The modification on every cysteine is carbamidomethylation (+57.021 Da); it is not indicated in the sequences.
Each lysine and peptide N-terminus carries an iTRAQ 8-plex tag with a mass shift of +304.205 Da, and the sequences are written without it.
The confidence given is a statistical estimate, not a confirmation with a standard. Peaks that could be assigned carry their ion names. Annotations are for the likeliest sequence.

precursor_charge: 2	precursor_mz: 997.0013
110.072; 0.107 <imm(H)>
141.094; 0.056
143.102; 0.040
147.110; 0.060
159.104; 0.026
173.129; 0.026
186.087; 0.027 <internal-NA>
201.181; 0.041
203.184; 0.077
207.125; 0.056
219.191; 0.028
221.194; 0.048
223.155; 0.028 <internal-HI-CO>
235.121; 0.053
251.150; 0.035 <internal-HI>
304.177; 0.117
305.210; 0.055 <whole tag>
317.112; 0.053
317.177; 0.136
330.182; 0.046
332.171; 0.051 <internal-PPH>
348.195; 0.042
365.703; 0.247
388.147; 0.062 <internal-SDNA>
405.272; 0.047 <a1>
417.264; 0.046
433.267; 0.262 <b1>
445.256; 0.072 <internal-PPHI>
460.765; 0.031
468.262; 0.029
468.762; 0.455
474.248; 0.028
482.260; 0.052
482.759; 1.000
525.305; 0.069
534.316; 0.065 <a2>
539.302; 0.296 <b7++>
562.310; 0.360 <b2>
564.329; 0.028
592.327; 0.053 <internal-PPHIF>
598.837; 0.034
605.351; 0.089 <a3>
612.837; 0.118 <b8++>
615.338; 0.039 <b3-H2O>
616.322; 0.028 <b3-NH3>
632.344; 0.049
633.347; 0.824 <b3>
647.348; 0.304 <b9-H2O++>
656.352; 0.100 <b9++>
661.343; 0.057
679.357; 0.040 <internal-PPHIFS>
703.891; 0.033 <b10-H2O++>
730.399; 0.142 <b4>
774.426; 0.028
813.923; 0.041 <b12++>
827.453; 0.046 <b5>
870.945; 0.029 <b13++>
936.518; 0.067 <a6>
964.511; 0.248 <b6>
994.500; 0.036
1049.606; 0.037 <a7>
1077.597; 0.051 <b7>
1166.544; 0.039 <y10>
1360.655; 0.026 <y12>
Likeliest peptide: QEAPPHIFSISDNAY, very strong
Chemical formula: C83[13C]7H133N22[15N]O28; Precursor error: -0.8 ppm; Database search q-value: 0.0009; Termini: one end was not made by the enzyme; Stretches of unproven order: I10-D12, A14-Y15

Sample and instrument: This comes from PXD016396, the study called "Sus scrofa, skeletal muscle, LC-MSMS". Sample: Sus scrofa domesticus. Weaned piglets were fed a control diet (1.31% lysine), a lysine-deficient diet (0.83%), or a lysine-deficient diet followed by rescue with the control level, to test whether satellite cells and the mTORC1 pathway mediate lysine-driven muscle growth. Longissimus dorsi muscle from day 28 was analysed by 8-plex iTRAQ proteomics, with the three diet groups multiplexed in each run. Muscle lysed in SDS/urea buffer with PMSF, reduced with TCEP, alkylated with iodoacetamide, trypsin digested, iTRAQ 8-plex labelled, pooled and fractionated; nano-LC-MS/MS on an Orbitrap instrument. The sample: run type: fraction series; strain: Duroc x Landrace x Large White crossbred; material: longissimus dorsi skeletal muscle; multiplexed diets: control (1.31% lysine), lysine deficiency (0.83% lysine), lysine rescue, pooled reference; fraction: 12. Digestion: trypsin. The peptide ions were fragmented by HCD; the mass spectrometer was Orbitrap Fusion.